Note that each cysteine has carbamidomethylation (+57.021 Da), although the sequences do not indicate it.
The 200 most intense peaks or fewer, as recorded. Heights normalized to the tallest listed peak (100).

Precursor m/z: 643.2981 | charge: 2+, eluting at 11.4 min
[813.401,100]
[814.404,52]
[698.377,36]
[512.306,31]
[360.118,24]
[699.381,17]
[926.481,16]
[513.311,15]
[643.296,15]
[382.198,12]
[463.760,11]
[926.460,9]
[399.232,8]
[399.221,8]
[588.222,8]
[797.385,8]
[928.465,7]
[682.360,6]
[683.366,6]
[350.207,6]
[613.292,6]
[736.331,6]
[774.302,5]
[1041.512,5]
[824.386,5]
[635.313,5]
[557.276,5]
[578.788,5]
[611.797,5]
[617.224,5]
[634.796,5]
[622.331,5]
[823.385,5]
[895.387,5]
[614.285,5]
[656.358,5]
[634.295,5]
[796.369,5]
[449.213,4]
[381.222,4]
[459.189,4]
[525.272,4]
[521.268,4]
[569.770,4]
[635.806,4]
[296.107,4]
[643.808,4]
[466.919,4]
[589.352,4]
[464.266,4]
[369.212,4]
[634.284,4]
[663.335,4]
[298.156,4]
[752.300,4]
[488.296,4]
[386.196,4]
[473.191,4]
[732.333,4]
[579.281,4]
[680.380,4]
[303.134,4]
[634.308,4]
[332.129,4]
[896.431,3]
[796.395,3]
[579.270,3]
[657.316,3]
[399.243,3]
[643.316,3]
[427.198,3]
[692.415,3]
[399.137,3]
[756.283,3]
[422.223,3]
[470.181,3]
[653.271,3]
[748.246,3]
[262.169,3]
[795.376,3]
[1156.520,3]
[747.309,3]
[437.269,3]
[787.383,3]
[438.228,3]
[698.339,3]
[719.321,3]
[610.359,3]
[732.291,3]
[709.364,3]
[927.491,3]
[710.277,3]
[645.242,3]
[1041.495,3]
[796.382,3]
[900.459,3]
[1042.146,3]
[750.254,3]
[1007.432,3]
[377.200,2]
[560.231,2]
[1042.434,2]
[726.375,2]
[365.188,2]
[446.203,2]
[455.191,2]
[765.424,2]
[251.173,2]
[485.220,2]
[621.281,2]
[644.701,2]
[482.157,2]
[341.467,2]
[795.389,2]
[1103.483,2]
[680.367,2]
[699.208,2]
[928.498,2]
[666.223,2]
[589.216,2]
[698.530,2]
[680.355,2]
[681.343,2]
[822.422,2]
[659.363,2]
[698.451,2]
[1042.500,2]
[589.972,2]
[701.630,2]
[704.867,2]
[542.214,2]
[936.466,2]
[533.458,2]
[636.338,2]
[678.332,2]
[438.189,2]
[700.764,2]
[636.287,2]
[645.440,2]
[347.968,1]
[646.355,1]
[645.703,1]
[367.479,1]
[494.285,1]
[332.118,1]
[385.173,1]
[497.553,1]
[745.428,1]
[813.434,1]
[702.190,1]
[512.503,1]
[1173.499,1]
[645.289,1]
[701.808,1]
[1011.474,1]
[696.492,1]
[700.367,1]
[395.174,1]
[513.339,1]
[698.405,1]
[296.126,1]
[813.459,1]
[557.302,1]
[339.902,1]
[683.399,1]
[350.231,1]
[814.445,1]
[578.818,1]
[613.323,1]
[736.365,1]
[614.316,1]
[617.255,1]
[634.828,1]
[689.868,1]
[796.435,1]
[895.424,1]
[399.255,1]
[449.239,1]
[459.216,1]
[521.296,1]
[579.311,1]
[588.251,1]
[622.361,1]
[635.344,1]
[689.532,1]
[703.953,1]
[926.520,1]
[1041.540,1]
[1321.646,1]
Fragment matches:
- 512.306: y4
- 698.377: y5 +W
- 813.401: y6 +D
- 926.481: y7 +I
- 1041.512: y8 +D
- 521.268: y8²⁺
- 1156.520: y9 +D
- 473.191: b4
- 588.222: b5 +D
- 774.302: b6 +W
- 494.285: y4-H2O
- 680.367: y5-H2O
- 681.343: y5-NH3
- 795.376: y6-H2O
- 796.369: y6-NH3
- 569.770: y9-H2O²⁺
- 756.283: b6-H2O
- 634.284: p-H2O²⁺
- 634.796: p-NH3²⁺
- 643.296: p²⁺
- 513.311: y4 isotope
- 796.382: y6-H2O isotope
- 814.404: y6 isotope
- 927.491: y7 isotope
- 928.498: y7 2nd isotope
Sequence: [Acetyl]-SDDIDWLHSR, 0.99
Molecular formula: C55H80N16O20 | Theoretical neutral mass: 1284.5735 Da | Mass error: +6.3 ppm | Explained intensity: 42% | Bonds covered: 6 of 9 | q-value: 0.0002 | Measured neutral mass: 1284.582 Da | Residues whose order the peaks leave open: L7-R10

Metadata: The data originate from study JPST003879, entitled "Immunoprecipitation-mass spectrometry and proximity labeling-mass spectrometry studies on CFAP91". The sample was prepared from Mus musculus. The protease here was trypsin.